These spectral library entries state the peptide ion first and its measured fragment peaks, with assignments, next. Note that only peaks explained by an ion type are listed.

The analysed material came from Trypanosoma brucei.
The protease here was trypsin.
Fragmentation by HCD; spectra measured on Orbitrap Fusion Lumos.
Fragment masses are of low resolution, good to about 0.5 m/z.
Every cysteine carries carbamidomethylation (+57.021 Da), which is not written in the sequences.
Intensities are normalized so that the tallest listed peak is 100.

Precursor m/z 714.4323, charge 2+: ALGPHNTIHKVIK
129.13 21 y1-H2O
147.14 16 y1
157.11 11 a2
185.15 8 b2
242.17 8 b3
260.23 25 y2
359.30 17 y3
471.44 8 b9^2
476.25 8 b5
487.42 10 y4
535.57 72 b10^2
545.51 16 y9^2
585.08 100 b11^2 or y10-H2O^2
594.14 25 y10^2
622.64 49 y11^2
624.34 14 y5
641.69 44 b12^2
679.19 12 y12^2
705.73 21 p-H2O^2
804.47 15 b8
838.63 8 y7
941.56 14 b9
942.55 8 b9 13C
952.70 14 y8
1069.67 14 b10
1150.71 9 b11-H2O
Assignment confidence: 0.99